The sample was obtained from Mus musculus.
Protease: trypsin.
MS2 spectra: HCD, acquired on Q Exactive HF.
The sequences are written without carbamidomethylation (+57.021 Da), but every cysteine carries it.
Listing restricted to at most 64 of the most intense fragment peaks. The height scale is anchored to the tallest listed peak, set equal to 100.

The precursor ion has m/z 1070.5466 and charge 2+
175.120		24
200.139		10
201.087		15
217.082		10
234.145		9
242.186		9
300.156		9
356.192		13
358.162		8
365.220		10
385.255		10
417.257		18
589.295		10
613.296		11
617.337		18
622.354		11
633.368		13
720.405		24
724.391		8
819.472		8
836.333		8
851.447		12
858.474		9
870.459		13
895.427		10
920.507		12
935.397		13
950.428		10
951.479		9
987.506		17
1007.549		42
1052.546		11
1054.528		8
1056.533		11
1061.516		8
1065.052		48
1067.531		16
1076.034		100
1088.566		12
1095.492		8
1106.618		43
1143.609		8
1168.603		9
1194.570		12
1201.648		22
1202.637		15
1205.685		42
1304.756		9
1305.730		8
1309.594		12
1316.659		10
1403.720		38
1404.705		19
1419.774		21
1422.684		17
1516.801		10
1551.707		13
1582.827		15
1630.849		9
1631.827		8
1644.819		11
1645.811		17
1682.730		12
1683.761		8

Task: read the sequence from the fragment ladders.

Neutral mass 2139.079 Da (precursor m/z 1070.5466, 2+).

Starting from water plus a proton (19.018), the y series reads from the C-terminus:
y1 175.120: +156.102 = R
y 633.368: +458.248 = a gap of unknown composition
y 720.405: +87.037 = S
y 819.472: +99.067 = V
y 920.507: +101.035 = T
y 1007.549: +87.042 = S
y 1106.618: +99.069 = V
y 1205.685: +99.067 = V
y 1304.756: +99.071 = V
y 1419.774: +115.018 = D
y 1582.827: +163.053 = Y
Whole peptide (MH+) minus the last y ion: 557.26 = a gap of unknown composition

The b series is read from the N-terminus and starts from a proton (1.007):
b2 201.087: +200.080 = a gap consistent with A + E
b3 300.156: +99.069 = V
b 836.333: +536.177 = a gap of unknown composition
b 935.397: +99.064 = V

Given the precursor mass, the b ion at 300.156 and the y ion at 1582.827 break bonds that are 258.11 apart: a gap of unknown composition

Result: [gap 200.080]V[gap 258.11]YDVVVSTVS[gap 458.248]R, incomplete where a mass is shown.

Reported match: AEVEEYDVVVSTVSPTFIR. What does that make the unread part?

AE accounts for the 200.080 gap (calc. 200.080).
EE accounts for the 258.11 gap (calc. 258.085).
PTFI accounts for the 458.248 gap (calc. 458.253).
The peptide's calculated mass is 2139.074 Da.

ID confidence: confident
Marked peaks: y1 at 175.120, b2 at 201.087, b3 at 300.156, EVE internal at 358.162, y3-H2O at 417.257, y5 at 633.368, y6 at 720.405, y7 at 819.472, b7 at 836.333, y8 at 920.507, b8 at 935.397, y9 at 1007.549, y10 at 1106.618, y11 at 1205.685, y12 at 1304.756, y13 at 1419.774, y14 at 1582.827